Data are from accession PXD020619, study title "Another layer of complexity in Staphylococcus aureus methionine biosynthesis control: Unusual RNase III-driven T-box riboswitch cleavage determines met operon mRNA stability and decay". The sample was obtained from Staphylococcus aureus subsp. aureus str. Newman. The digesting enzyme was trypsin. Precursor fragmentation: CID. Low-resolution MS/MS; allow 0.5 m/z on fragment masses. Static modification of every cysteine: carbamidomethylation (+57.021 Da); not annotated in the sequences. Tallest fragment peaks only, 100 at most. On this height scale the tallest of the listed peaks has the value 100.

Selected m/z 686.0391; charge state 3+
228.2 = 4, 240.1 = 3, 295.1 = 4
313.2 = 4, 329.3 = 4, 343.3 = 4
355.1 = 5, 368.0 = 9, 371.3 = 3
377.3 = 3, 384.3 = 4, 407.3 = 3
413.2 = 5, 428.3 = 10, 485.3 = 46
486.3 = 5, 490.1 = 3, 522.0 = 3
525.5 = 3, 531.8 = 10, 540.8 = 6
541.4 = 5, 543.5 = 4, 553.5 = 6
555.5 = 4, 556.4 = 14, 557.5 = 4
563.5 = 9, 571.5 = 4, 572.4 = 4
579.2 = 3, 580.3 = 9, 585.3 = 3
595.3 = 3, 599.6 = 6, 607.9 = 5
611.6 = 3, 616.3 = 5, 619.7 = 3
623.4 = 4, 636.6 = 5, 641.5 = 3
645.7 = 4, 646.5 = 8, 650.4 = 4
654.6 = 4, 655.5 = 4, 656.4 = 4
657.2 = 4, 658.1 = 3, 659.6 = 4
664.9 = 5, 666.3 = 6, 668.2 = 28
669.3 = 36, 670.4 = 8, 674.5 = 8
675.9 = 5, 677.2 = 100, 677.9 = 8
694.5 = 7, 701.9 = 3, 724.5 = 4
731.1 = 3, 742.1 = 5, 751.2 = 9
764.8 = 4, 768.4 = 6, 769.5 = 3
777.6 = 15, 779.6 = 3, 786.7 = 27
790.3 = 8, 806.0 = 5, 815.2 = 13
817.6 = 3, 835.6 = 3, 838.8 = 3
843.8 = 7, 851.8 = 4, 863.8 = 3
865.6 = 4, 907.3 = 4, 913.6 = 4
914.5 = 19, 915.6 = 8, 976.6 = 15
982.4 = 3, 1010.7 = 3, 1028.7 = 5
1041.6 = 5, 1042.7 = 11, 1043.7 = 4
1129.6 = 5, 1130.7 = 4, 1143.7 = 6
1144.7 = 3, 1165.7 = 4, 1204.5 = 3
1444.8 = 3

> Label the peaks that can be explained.
313.2 [b4-18], 371.3 [y3], 428.3 [y4], 485.3 [y5], 486.3 [y5 isotope], 531.8 [y12-18^2+], 556.4 [y6], 557.5 [y6 isotope], 669.3 [y7], 670.4 [y7 isotope], 724.5 [y16^2+], 751.2 [b16^2+], 768.4 [y8], 769.5 [y8 isotope], 777.6 [b17-18^2+], 786.7 [b17^2+], 790.3 [y17^2+], 815.2 [b18^2+], 976.6 [b10]

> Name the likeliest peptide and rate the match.
SGSVFMKPAAPGTGVIAGGPVR
Conf.: 99%

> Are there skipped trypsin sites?
No missed cleavages.

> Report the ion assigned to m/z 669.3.
m/z 669.3, ion y7, the last 7 residues (IAGGPVR), charge 1+.

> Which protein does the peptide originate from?
Small ribosomal subunit protein uS5 (rpsE, A6QJ75), residues 91 to 112.

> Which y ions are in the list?
y3, y4, y5, y6, y7, y8, y16 and y17.